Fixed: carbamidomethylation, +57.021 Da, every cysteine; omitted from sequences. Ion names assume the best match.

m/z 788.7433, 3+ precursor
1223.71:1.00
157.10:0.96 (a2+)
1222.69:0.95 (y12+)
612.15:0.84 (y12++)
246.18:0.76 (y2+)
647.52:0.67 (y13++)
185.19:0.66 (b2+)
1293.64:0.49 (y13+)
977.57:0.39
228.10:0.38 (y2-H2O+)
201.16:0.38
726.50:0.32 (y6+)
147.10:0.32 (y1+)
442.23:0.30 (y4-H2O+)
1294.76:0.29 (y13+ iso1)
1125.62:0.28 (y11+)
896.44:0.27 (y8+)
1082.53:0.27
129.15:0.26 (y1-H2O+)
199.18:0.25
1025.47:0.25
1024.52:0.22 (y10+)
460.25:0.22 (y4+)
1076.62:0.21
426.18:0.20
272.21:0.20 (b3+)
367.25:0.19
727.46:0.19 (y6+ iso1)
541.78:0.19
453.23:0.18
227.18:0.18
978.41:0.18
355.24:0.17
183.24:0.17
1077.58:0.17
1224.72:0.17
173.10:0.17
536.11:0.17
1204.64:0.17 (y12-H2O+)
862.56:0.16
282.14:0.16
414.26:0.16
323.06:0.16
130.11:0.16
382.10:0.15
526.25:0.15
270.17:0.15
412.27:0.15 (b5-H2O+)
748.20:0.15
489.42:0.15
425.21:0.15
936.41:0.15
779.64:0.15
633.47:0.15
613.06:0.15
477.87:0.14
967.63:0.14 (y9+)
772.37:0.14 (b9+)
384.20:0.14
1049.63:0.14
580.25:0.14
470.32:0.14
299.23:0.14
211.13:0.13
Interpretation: ALSSAGNGNVTVAPTGAGIHEVDVK
ID confidence: near certain
Modified residues: none
Elemental formula: C100H166N30O36
Calculated mass: 2363.2081 Da
Intensity explained: 53%
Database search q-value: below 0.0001
Protein match: Uncharacterized protein MSMEG_5790/MSMEI_5637 (MSMEG_5790, A0R4D0)
Location: 64-88
Protein's organism: Mycolicibacterium smegmatis
Precursor neutral mass: 2363.208 Da
Order not fixed by the main ion series: A1-L2, S4-N9, V10-V12, G18-I19, H20-E21, V22-D23

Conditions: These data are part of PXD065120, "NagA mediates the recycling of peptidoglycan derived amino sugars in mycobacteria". Sample species: Mycolicibacterium smegmatis. Cells grown in 7H9 to OD600 0.8, lysed by lysozyme, bead-beating and sonication; proteins run briefly on SDS-PAGE, in-gel trypsin digestion; nanoLC on Orbitrap Fusion, HCD, label-free. Recorded for this sample: material: whole cells; medium: Middlebrook 7H9; time: mid-exponential phase (OD600 0.8); genotype: wild type. The protease used was trypsin. The measurements were made on Orbitrap Fusion. Fragment tolerance: 0.5 m/z.